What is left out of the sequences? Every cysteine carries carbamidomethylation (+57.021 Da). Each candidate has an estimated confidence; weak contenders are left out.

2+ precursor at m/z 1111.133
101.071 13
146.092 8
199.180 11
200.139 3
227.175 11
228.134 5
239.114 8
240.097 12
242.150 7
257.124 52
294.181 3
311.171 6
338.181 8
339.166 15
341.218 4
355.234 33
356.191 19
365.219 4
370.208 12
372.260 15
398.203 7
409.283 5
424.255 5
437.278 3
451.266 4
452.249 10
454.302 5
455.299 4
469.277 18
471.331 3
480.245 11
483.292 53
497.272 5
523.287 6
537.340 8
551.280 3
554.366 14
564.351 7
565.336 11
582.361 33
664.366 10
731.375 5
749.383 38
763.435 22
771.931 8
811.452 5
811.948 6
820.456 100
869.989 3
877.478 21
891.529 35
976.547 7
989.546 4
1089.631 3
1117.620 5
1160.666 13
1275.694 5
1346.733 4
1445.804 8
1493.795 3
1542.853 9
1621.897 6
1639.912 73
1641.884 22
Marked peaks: 101.071 [immonium Q] | 199.180 [a2+] | 200.139 [int(QV-CO)] | 227.175 [b2+] | 228.134 [int(QV)] | 242.150 [int(IQ)] | 257.124 [int(QQ)] | 294.181 [y2+] | 355.234 [b3+] | 356.191 [int(QQV)] | 365.219 [int(PPGL)] | 370.208 [int(IQQ)] | 455.299 [a4+] | 469.277 [int(IQQV)] | 480.245 [int(PPGLD)] | 483.292 [b4+] | 523.287 [y4+] | 551.280 [int(PPGLDA)] | 554.366 [a5+] | 564.351 [b5-H2O+] | 565.336 [b5-NH3+] | 582.361 [b5+] | 731.375 [y6-H2O+] | 749.383 [y6+] | 771.931 [y14++] | 811.452 [y15-H2O++] | 811.948 [y15-NH3++] | 820.456 [y15++] | 869.989 [y16++] | 877.478 [y7+] | 976.547 [y8+] | 1089.631 [y9+] | 1160.666 [y10+] | 1275.694 [y11+] | 1445.804 [y13+] | 1542.853 [y14+] | 1621.897 [y15-H2O+] | 1639.912 [y15+]
Sequence: LIQQVPPGLDALVKPETQFK
Estimated confidence: high, 99%
Other contenders: n/a
PTMs: none; Elemental formula: C103H169N25O29; Monoisotopic mass: 2220.2518 Da; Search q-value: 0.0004; Source protein: Cell division control protein 53 (CDC53, Q12018); Protein positions: 671-690; Protein's organism: Saccharomyces cerevisiae; Neutral mass: 2220.251 Da; Order taken from the database: G8-L9, P15-E16, T17-Q18, F19-K20

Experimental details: Sample origin: Saccharomyces cerevisiae. Recorded for this sample: strain: W303 background; material: cell extract immunoprecipitate; time: mid S-phase; extract: IgG immunoprecipitation, gel lane cut into 40 slices. Peptides were produced with trypsin as the protease. Mass spectrometer used: Orbitrap Exploris 480.